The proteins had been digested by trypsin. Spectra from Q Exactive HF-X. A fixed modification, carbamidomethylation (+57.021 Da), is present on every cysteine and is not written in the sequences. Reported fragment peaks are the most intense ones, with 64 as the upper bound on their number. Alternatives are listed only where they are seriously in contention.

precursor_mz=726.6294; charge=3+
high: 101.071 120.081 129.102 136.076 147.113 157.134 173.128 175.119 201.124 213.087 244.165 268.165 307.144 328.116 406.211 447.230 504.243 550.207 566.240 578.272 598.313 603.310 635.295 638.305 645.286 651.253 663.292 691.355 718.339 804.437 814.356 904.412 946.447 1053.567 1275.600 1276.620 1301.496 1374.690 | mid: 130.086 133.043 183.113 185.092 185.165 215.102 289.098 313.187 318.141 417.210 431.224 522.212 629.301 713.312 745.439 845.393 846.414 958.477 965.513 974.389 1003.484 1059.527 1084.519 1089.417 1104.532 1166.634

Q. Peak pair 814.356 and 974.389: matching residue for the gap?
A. Delta = 160.033; match: cysteine (C) with carbamidomethylation (residue mass 160.031).

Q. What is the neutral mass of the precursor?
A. 2176.866 Da [(m/z − 1.00728) × 3].

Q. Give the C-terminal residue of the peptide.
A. K = lysine.

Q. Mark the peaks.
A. 147.113 = y1; 307.144 = y2; 406.211 = y3; 566.240 = y4; 713.312 = y5; 814.356 = y6; 974.389 = y7; 1089.417 = y8; 1301.496 = y10; 651.253 = y10++; 289.098 = b3; 550.207 = b6; 663.292 = b7; 129.102 = y1-H2O; 130.086 = y1-NH3; 645.286 = b7-H2O; 133.043 = a1; 522.212 = a6; 635.295 = a7; 328.116 = internal-DPD; 120.081 = immonium F

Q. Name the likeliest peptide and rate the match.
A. CGAGGFLVDPDDCTFCVCK
Match confidence: 0.99
Also possible: none close

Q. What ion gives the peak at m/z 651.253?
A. The identity of the m/z 651.253 peak is y10++: the last 10 residues (PDDCTFCVCK), charge 2+.

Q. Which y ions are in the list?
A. y1, y2, y3, y4, y5, y6, y7, y8 and y10.